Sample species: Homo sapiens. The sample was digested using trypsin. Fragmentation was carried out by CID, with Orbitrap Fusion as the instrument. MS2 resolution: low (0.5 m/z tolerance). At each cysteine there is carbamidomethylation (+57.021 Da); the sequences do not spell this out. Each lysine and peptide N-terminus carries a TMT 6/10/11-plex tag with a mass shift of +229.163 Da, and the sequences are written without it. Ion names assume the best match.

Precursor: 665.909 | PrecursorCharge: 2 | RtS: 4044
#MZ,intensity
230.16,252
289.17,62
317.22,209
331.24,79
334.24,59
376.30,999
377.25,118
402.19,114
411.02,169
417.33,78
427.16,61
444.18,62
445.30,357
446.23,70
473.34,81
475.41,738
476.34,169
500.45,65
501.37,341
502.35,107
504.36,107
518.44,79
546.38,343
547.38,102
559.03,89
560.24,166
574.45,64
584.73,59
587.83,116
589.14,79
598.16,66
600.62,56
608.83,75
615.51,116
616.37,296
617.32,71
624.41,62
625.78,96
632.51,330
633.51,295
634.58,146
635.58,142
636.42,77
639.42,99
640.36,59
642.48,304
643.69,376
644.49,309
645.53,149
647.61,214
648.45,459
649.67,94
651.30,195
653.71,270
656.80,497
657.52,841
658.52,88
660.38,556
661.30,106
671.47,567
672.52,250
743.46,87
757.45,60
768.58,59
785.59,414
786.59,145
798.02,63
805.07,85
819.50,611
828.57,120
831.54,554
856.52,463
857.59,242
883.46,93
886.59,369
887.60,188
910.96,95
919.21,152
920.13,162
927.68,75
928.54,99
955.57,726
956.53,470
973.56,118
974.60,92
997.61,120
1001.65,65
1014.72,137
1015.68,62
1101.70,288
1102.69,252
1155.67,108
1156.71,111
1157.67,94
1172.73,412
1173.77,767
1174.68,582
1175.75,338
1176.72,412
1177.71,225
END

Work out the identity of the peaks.
376.30 y1 | 475.41 y2 | 574.45 y3 | 671.47 y4 | 785.59 y5 | 886.59 y6 | 1014.72 y7 | 317.22 b1 | 445.30 b2 | 546.38 b3 | 660.38 b4 | 757.45 b5 | 856.52 b6 | 955.57 b7 | 768.58 y5-NH3 | 997.61 y7-NH3 | 427.16 b2-H2O | 289.17 a1 | 417.33 a2 | 518.44 a3 | 927.68 a7 | 656.80 precursor-H2O²⁺ | 377.25 y1 M+1 | 446.23 b2 M+1 | 476.34 y2 M+1 | 547.38 b3 M+1 | 661.30 b4 M+1 | 672.52 y4 M+1 | 786.59 y5 M+1 | 857.59 b6 M+1 | 887.60 y6 M+1 | 956.53 b7 M+1 | 1015.68 y7 M+1

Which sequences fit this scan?
SQTNPVVK
Estimated confidence: 99%